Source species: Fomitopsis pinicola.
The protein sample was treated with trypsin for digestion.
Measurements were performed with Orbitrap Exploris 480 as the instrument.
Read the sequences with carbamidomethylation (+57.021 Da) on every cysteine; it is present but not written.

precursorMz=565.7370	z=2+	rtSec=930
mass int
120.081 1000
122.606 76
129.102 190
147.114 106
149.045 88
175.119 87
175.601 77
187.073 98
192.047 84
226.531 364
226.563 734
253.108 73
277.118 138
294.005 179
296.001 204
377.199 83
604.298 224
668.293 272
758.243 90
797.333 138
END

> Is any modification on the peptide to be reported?
Yes. Modification entry: oxidation on M7.

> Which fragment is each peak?
y1 147.114
y3 377.199
y6 668.293
y7 797.333
b2 187.073
y1-H2O 129.102
y6-CH4SO 604.298
imm F 120.081

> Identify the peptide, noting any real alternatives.
EGFEGSM(ox)TEK
Probability: 99%

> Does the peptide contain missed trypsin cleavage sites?
Missed sites: 0.

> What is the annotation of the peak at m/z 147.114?
m/z 147.114 is y1: the last residue (K), charge 1+.